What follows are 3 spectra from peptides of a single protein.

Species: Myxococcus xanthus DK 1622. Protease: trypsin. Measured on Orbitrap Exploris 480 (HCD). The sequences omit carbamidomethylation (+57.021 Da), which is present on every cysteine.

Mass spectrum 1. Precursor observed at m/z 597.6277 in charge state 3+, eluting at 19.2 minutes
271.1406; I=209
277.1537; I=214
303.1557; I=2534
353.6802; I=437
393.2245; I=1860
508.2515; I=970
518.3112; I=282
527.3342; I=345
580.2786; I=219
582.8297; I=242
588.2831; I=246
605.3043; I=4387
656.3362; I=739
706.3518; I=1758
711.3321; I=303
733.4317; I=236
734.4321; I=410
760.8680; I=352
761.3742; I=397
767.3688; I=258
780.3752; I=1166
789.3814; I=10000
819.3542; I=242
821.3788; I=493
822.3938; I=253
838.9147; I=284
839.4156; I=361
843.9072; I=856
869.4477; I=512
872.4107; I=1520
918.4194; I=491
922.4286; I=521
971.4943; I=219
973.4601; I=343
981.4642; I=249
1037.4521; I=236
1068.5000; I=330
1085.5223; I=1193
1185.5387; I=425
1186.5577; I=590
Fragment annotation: 789.3814 [y14++] | 605.3043 [y5+] | 303.1557 [y5++] | 393.2245 [y3+] | 706.3518 [y6+] | 1085.5223 [b10+] | 780.3752 [y14-H2O++] | 508.2515 [y4+] | 922.4286 [y8+] | 869.4477 [b8+] | 821.3788 [y7+] | 353.6802 [y6++] | 761.3742 [y13++ isotope] | 839.4156 [y15++ isotope] | 760.8680 [y13++] | 1068.5000 [b10-NH3+] | 711.3321 [y12++] | 838.9147 [y15++] | 588.2831 [y5-NH3+] | 1037.4521 [y9+] | 271.1406 [b3+]
Candidate peptides:
* NVGVRVEDTDTPDAFR (0.99)

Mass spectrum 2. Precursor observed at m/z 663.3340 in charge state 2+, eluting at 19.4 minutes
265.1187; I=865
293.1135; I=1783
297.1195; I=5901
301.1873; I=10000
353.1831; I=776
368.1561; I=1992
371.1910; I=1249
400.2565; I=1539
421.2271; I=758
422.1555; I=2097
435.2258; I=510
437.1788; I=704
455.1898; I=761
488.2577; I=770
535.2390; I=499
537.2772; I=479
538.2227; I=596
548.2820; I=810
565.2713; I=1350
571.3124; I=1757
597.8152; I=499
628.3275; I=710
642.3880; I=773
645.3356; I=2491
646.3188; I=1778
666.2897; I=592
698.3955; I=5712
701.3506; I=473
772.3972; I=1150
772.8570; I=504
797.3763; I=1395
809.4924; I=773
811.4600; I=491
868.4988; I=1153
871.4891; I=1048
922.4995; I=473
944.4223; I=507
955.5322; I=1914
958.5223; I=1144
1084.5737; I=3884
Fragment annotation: 301.1873 [y3+] | 297.1195 [b3+] | 368.1561 [b4+] | 400.2565 [y4+] | 797.3763 [b8+] | 958.5223 [y9+] | 871.4891 [y8+] | 642.3880 [y6+] | 455.1898 [b5+] | 437.1788 [b5-H2O+] | 538.2227 [b6-H2O+] | 666.2897 [b7-H2O+]
Candidate peptides:
* (pyro)-QGQASTQLEVPGK (0.90)
Probable second peptide in the scan: LQESGLPLGQQR (2+, m/z 663.36): 371.1910 [b3+] | 488.2577 [y4+] | 628.3275 [b6+] | 698.3955 [y6+] | 868.4988 [y8+] | 955.5322 [y9+] | 1084.5737 [y10+]

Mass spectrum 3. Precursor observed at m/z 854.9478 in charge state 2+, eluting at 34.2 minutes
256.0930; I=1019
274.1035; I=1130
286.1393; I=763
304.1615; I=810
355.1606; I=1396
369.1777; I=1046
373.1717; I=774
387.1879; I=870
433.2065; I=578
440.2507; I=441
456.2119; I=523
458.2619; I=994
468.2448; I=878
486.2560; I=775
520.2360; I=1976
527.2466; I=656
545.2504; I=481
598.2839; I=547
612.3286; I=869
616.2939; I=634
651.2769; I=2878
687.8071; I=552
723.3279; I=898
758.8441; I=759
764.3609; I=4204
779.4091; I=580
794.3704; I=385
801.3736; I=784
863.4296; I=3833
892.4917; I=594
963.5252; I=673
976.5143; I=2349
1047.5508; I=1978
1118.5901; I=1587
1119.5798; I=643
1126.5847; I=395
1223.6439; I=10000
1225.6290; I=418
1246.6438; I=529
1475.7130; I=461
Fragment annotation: 1223.6439 [y10+] | 274.1035 [GDT internal] | 369.1777 [b4-H2O+] | 256.0930 [GDT-H2O internal] | 458.2619 [a5+] | 468.2448 [b5-H2O+] | 387.1879 [b4+] | 612.3286 [y10++] | 304.1615 [y2+] | 486.2560 [b5+] | 373.1717 [GDTV internal] | 286.1393 [b3+] | 963.5252 [y8+] | 892.4917 [y7+] | 779.4091 [y6+] | 1126.5847 [y9+]
Candidate peptides:
* LGDTVPYALFSIQER (0.99)

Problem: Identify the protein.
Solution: Large ribosomal subunit assembly factor BipA (typA, Q1D6Z7).

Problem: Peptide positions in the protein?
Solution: QGQASTQLEVPGK (171-183), NVGVRVEDTDTPDAFR (344-359), LGDTVPYALFSIQER (494-508).

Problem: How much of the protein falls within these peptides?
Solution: Sequence coverage: 44/615 residues, 7%.